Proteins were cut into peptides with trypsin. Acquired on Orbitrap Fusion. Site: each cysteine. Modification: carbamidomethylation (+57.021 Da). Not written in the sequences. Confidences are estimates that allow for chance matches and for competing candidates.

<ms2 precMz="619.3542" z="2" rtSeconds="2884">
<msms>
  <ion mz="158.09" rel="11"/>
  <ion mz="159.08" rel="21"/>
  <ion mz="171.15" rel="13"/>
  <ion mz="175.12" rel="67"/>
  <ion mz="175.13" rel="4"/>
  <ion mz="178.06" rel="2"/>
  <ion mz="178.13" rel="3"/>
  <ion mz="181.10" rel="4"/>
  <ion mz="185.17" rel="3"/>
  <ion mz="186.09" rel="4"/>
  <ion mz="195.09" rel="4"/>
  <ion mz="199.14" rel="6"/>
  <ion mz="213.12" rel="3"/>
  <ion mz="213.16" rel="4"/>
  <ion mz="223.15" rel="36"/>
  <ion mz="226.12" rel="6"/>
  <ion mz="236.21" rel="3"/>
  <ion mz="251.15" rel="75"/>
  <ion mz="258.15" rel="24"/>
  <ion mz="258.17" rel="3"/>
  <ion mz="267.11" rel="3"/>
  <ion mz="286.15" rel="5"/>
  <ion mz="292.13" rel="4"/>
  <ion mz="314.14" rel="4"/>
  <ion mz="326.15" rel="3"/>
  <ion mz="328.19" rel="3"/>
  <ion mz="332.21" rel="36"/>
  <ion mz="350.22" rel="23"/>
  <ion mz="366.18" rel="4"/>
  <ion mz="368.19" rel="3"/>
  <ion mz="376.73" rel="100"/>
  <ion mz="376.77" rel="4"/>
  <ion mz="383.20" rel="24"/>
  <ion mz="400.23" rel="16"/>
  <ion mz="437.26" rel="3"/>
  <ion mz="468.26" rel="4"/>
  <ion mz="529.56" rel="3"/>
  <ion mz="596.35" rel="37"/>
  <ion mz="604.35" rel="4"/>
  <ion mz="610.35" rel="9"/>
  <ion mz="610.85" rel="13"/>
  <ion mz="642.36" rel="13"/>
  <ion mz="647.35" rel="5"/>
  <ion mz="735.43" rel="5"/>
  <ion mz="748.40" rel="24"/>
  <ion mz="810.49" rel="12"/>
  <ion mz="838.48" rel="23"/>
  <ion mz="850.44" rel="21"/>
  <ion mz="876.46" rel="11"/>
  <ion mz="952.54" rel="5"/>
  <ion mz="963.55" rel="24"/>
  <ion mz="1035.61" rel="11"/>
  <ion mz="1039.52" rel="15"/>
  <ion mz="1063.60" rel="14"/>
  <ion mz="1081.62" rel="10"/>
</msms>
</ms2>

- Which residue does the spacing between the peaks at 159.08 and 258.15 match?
  Taking the difference yields 99.07, in agreement with valine (V), residue mass 99.07.

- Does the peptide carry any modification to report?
  No modifications to list.

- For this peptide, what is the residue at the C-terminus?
  Residue: arginine (R).

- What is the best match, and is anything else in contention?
    SAVLDRPVPQR | 0.99

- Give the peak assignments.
  y1	175.12
y3	400.23
y5	596.35
y6^2	376.73
b2	159.08
b3	258.15
b6	642.36
b8	838.48
b9^2	468.26
b10	1063.60
y1-NH3	158.09
y2-NH3	286.15
y3-NH3	383.20
y6-NH3	735.43
y7-NH3	850.44
y8-NH3	963.55
p-H2O^2	610.35
p-NH3^2	610.85
int. VL-CO	185.17
int. VL	213.16
int. PQ	226.12
int. VLD	328.19

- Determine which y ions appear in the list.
  y1, y3, y5 and y6.

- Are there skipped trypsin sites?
  Missed sites: 0.

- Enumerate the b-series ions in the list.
  b2, b3, b6, b8, b9 and b10.